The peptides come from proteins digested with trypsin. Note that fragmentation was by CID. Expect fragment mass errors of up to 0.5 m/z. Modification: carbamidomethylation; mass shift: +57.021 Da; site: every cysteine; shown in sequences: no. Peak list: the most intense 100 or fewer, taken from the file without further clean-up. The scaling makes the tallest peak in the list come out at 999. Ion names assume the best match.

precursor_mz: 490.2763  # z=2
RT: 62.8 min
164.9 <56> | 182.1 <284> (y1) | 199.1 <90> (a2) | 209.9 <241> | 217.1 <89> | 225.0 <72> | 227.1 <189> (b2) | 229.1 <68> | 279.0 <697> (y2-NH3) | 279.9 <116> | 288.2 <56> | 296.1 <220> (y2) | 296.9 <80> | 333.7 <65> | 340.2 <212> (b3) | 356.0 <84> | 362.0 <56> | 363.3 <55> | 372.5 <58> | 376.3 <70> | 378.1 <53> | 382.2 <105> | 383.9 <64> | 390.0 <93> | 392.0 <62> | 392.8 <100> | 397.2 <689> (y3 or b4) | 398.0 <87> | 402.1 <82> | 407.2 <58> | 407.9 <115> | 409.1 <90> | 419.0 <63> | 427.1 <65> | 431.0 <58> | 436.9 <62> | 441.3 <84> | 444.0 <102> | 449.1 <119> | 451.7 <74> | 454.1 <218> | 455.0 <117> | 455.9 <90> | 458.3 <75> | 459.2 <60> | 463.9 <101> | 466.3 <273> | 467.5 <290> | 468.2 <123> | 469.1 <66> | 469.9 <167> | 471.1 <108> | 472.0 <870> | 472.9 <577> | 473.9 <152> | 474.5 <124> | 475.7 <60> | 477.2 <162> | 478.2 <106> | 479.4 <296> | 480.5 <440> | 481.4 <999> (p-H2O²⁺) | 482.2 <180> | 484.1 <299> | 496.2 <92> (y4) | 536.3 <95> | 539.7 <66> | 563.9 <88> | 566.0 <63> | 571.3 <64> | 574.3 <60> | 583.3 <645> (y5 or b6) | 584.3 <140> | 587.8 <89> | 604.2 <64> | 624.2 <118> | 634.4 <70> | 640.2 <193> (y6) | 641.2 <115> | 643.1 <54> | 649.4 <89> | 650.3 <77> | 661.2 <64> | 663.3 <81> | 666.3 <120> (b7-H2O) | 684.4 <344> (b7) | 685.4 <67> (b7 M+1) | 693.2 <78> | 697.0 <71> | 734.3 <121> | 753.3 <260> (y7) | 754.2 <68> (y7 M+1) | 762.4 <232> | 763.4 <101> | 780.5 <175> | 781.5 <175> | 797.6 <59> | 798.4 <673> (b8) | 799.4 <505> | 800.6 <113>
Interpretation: ILLGSVTNY
Certainty: firm
Modifications: none | Elemental formula: C45H74N10O14 | Calculated monoisotopic mass: 978.5386 Da | Explained intensity: 35% | Bond coverage: 5 of 8